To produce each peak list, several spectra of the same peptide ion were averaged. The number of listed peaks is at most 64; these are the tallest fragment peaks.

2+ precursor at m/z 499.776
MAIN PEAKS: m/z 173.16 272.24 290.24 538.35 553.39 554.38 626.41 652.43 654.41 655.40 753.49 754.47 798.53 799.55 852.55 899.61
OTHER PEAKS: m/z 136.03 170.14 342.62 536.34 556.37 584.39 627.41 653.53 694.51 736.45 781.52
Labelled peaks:
a2 173.16
y5-NH3 536.34
y5 553.39
y5 isotope 554.38
a6 626.41
b6 654.41
b6 isotope 655.40
b7-NH3 736.45
b7 753.49
b7 isotope 754.47
y7-NH3 781.52
y7 798.53
y7 isotope 799.55
b8 852.55
y8 899.61
Interpretation: VTNMHAVVK (confidence 0.99)
Matched intensity: 81%
Order not shown by the fragments: N3-M4, H5-A6

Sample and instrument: In terms of species, the sample is from Zea mays. Note that fragmentation was by HCD. MS2 resolution: low (0.5 m/z tolerance).